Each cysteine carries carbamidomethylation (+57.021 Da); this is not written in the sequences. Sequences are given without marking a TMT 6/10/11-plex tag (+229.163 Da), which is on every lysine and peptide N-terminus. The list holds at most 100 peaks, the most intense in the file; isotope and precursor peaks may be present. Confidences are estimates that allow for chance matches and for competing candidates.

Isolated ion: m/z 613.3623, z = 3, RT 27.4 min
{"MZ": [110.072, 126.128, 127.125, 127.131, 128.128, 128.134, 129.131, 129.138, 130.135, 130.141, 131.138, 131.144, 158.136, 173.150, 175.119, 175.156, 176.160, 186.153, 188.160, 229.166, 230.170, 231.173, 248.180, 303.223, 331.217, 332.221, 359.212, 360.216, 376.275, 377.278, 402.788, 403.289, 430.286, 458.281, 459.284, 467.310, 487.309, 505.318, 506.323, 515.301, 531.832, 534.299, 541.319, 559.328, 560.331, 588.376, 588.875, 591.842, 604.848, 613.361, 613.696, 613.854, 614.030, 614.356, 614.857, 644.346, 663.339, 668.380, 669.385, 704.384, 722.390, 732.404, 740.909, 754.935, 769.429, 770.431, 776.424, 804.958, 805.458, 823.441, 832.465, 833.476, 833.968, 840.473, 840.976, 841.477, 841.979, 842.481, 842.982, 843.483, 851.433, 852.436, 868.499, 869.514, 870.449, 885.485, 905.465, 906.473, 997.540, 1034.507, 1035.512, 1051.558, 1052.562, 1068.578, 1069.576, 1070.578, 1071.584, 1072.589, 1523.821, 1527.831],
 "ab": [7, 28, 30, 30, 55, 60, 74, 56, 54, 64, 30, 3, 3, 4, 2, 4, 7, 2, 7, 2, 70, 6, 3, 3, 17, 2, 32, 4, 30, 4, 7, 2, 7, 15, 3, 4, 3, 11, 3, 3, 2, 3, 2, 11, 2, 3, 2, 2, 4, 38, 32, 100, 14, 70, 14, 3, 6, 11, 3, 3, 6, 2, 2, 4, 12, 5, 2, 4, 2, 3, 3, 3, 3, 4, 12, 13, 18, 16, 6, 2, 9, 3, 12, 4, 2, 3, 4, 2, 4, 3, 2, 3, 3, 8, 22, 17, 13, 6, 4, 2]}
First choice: not identified

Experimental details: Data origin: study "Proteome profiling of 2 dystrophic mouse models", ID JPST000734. Sample organism: Mus musculus. Sample details: strain: C57BL/6 background; material: tibialis anterior muscle; health: mixed: healthy and Duchenne muscular dystrophy models; multiplexed genotypes: wild type, mdx, mdx52 (3 mice each); fraction: IEF fraction 51. Protein digestion was performed with trypsin. The instrument was Q Exactive, and the fragmentation method was HCD.